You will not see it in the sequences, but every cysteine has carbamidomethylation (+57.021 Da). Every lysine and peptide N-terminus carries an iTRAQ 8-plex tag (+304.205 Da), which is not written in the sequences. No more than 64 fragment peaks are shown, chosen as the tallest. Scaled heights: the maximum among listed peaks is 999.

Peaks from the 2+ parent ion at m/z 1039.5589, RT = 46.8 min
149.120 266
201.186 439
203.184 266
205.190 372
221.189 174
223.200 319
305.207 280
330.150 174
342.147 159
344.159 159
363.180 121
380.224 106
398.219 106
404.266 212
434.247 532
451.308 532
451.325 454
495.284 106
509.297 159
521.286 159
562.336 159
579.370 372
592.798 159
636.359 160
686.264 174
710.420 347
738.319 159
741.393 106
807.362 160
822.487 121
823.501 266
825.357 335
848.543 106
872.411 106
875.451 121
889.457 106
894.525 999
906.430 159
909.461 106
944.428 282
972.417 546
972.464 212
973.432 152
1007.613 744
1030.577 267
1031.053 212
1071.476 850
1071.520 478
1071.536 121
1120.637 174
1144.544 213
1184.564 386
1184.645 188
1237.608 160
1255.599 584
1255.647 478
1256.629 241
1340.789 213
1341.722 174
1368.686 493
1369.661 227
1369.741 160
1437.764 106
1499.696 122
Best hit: ESGCSFVLALMQK [0.99]
PTMs: only the fixed ones
Theoretical neutral mass: 2077.1161 Da
Error: -6.2 ppm
Share of listed intensity explained: 36%
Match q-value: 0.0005
Organism: Felis catus
Order not fixed by the main ion series: G3-C4, F6-V7
What each peak is:
b1 434.247
y1 451.325
b2 521.286
y2 579.370
y3 710.420
b5-H2O 807.362
y4 823.501
b5 825.357
y5 894.525
y6 1007.613
precursor-H2O 2+ 1030.577
precursor-NH3 2+ 1031.053
b7 1071.520
b9-H2O 1237.608
b9 1255.647
y9 1340.789

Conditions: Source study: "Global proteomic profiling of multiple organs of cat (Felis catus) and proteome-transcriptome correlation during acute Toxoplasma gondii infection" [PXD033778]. Source organism: Felis catus. The sample: time: 7 days post-infection. For digestion, trypsin was used. MS instrument: TripleTOF 5600.